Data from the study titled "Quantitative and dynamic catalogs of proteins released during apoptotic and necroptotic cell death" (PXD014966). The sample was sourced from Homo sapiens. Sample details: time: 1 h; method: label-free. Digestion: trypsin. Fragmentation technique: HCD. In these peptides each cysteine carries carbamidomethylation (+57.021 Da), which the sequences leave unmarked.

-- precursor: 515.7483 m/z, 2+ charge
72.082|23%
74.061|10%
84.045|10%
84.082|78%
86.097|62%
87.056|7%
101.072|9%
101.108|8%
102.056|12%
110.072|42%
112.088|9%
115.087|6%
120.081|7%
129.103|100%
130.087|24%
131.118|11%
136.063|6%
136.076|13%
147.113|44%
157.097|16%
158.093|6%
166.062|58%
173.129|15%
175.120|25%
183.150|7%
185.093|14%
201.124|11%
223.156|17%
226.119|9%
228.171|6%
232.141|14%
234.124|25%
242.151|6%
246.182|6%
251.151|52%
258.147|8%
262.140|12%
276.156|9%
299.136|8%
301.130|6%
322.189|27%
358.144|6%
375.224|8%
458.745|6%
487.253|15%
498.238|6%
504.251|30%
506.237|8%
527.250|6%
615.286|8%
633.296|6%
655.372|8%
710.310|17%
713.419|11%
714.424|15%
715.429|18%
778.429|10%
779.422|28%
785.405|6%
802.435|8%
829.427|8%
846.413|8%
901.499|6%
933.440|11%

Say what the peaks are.
147.113 -> y1 | 276.156 -> y2 | 504.251 -> y4 | 633.296 -> y5 | 846.413 -> y7 | 933.440 -> y8 | 185.093 -> b2 | 299.136 -> b3 | 527.250 -> b5 | 129.103 -> y1-H2O | 130.087 -> y1-NH3 | 258.147 -> y2-H2O | 615.286 -> y5-H2O | 157.097 -> a2 | 72.082 -> imm. V | 84.045 -> imm. E-H2O | 84.082 -> imm. K-NH3 | 87.056 -> imm. N | 101.108 -> imm. K | 102.056 -> imm. E

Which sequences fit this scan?
PSNVEPMEK (almost certain)

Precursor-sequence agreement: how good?
The expected m/z is 515.7473, making the error +1.9 ppm.